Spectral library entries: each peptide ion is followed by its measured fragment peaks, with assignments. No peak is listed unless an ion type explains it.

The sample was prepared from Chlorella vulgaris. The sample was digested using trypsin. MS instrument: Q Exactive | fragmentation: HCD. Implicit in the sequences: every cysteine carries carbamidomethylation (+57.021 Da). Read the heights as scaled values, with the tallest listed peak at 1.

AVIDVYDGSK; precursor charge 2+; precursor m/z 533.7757
129.102	1.00 (y(1)-H2O)
143.118	0.93 (a(2))
136.076	0.81 (immonium Y)
147.113	0.49 (y(1))
783.350	0.36 (y(7))
171.113	0.35 (b(2))
896.433	0.33 (y(8))
130.086	0.28 (y(1)-NH3)
291.166	0.27 (y(3))
406.193	0.17 (y(4))
Match confidence: 99%

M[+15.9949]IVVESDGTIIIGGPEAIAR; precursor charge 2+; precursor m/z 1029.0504
360.196	1.00 (b(3))
233.131	0.82 (a(2))
770.419	0.80 (y(8))
261.126	0.72 (b(2))
996.567	0.60 (y(10))
883.494	0.58 (y(9))
1598.807	0.38 (y(16))
175.119	0.36 (y(1))
713.397	0.18 (y(7))
1267.727	0.17 (y(13))
948.432	0.15 (b(9))
Match confidence: 99%

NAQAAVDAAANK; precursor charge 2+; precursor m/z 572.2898
830.435	1.00 (y(9))
158.092	0.97 (a(2))
101.071	0.97 (immonium Q)
314.145	0.88 (b(3))
589.293	0.79 (y(6))
759.399	0.74 (y(8))
129.102	0.68 (y(1)-H2O)
186.087	0.66 (b(2))
261.155	0.57 (y(2))
688.361	0.52 (y(7))
474.266	0.41 (y(5))
200.103	0.40 (internal-AQ)
403.229	0.39 (y(4))
332.193	0.39 (y(3))
329.145	0.34 (internal-DAAA)
297.119	0.32 (b(3)-NH3)
471.248	0.30 (y(10)-H2O²⁺ iso1)
470.745	0.28 (y(10)-H2O²⁺)
147.113	0.24 (y(1))
258.108	0.23 (internal-DAA)
958.496	0.23 (y(10))
271.139	0.22 (internal-AQA)
941.472	0.22 (y(10)-NH3)
385.179	0.21 (b(4))
357.177	0.21 (internal-AAVD)
244.128	0.20 (y(2)-NH3)
286.139	0.20 (internal-AVD)
Match confidence: 99%

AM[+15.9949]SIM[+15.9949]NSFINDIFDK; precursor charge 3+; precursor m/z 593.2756
120.081	1.00 (immonium F)
751.361	0.38 (y(6))
409.208	0.36 (y(3))
343.160	0.30 (internal-IND)
864.445	0.27 (y(7))
129.102	0.24 (y(1)-H2O)
147.112	0.20 (y(1))
262.140	0.18 (y(2))
219.079	0.15 (b(2))
522.289	0.13 (y(4))
637.320	0.12 (y(5))
1011.514	0.12 (y(8))
419.193	0.11 (b(4))
566.233	0.10 (b(5))
130.086	0.10 (y(1)-NH3)
Match confidence: 99%